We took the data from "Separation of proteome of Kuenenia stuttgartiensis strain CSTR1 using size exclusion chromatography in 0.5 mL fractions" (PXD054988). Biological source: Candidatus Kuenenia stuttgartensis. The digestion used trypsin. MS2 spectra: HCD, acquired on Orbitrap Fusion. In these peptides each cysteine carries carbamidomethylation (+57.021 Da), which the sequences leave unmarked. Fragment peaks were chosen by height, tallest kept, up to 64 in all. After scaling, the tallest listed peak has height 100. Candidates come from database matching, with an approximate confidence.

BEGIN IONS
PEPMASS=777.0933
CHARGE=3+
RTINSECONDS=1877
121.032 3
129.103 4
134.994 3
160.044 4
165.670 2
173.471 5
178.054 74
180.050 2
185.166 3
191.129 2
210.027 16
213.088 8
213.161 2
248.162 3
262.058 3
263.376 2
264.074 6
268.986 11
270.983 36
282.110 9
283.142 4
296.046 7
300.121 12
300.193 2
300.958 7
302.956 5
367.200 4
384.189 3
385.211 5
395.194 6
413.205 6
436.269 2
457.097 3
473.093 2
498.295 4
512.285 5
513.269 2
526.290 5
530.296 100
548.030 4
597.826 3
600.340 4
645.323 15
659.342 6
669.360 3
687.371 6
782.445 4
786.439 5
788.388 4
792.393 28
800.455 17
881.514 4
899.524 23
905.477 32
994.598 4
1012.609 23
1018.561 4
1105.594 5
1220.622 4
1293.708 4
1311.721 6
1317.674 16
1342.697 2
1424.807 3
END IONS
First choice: IKDGSVSIVLPDSILFDPGQTK
Probability: 99%
Modifications: none
Theoretical neutral mass: 2328.2577 Da
Precursor error: +0.2 ppm
Matched intensity: 63%
Bonds covered: 13 of 21
Measured neutral mass: 2328.258 Da
Order not fixed by the main ion series: I1-V6, P18-Q20, T21-K22
Explained peaks: y1-H2O at 129.103 | int(IV-CO) at 185.166 | int(PD) at 213.088 | int(IV) at 213.161 | y2 at 248.162 | int(PDS-H2O) at 282.110 | int(PGQ) at 283.142 | int(PDS) at 300.121 | int(VSI) at 300.193 | int(PGQT) at 384.189 | int(LPDS) at 413.205 | b10-NH3^2 at 498.295 | y5-H2O at 512.285 | y5-NH3 at 513.269 | int(PDSIL) at 526.290 | y5 at 530.296 | b6 at 600.340 | y6 at 645.323 | y12^2 at 659.342 | b7-H2O at 669.360 | b7 at 687.371 | b8-H2O at 782.445 | y7 at 792.393 | b8 at 800.455 | b9-H2O at 881.514 | b9 at 899.524 | y8 at 905.477 | b10-H2O at 994.598 | b10 at 1012.609 | y9 at 1018.561 | y10 at 1105.594 | y11 at 1220.622 | b13-H2O at 1293.708 | b13 at 1311.721 | y12 at 1317.674 | b14 at 1424.807